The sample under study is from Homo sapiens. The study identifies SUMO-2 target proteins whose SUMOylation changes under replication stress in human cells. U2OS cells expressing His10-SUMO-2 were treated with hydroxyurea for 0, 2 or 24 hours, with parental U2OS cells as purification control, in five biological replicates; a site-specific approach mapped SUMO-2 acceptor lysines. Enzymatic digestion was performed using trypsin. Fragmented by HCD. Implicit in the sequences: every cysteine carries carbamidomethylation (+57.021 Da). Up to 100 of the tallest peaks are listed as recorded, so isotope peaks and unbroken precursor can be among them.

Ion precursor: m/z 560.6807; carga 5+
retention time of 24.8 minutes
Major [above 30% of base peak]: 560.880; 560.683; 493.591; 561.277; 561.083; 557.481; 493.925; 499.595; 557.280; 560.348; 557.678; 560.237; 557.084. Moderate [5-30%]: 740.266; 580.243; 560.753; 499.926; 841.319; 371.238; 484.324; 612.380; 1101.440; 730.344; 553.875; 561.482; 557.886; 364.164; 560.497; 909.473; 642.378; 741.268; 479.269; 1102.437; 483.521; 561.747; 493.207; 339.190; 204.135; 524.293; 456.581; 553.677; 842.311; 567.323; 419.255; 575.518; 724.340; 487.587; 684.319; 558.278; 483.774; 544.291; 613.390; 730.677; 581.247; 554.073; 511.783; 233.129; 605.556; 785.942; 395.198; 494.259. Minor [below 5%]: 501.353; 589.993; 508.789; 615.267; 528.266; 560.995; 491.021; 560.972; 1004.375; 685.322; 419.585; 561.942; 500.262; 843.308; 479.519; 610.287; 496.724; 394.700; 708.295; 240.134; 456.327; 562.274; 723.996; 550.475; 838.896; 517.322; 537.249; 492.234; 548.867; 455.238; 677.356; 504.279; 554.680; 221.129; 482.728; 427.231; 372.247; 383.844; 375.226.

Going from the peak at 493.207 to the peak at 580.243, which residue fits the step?
The spacing comes out at 87.036. That corresponds to serine (S), residue mass 87.032.

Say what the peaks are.
204.135 y2 +GK, 364.164 y3 +C, 493.207 y4 +E, 580.243 y5 +S, 740.266 y6 +C, 841.319 y7 +T, 1004.375 y8 +Y, 1101.440 y9 +P, 615.267 y10 2+ +K, 708.295 y12 2+ +GE, 684.319 y17 3+, 371.238 b3 +RTL, 484.324 b4 +L, 612.380 b5 +Q, 375.226 b6 2+ +H, 642.378 b10 2+, 785.942 b13 2+ +TGE, 524.293 b13 3+, 508.789 b8-NH3 2+, 456.327 a4, 557.084 precursor-H2O 5+, 557.280 precursor-NH3 5+, 560.683 precursor 5+, 557.481 precursor-NH3 5+ M+1, 557.678 precursor-NH3 5+ M+2, 560.880 precursor 5+ M+1, 561.083 precursor 5+ M+2, 581.247 y5 M+1, 741.268 y6 M+1, 1102.437 y9 M+1

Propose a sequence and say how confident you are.
RTLLQHQRIHTGEKPYTCSECGK, probability 0.99

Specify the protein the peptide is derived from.
Zinc finger protein 250 (ZNF250, P15622), residues 352 to 374.

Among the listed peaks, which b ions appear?
b3, b4, b5, b6, b10 and b13.